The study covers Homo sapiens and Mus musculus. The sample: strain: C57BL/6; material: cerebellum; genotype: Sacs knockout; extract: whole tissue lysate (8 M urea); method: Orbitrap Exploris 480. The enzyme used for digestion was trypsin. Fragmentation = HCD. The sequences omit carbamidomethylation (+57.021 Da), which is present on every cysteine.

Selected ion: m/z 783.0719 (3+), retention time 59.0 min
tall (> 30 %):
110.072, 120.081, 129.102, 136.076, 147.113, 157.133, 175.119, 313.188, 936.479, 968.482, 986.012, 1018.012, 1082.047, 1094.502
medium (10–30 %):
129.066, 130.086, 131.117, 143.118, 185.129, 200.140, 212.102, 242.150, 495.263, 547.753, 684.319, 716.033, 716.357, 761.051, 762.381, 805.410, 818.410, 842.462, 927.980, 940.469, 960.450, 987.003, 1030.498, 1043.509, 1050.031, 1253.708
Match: ALQVGCLLRLEPNAQAQM[Oxidation]YR
How sure: strong, 90%
Mods: oxidation on M18 | Elemental formula: C100H167N31O30S2 | Mass error: +0.1 ppm | Share of listed intensity explained: 56% | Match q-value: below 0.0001 | Precursor neutral mass: 2346.194 Da
Interpreted peaks: 968.482 [y16^2]; 936.479 [y16-64^2]; 1018.012 [y17^2]; 157.133 [a2]; 313.188 [b3]; 986.012 [y17-64^2]; 1082.047 [y18^2]; 136.076 [imm(Y)]; 1094.502 [y9]; 175.119 [y1]; 185.129 [b2]; 684.319 [y5]; 242.150 [int LQ]; 1253.708 [b11]; 212.102 [int PN]; 547.753 [y9^2]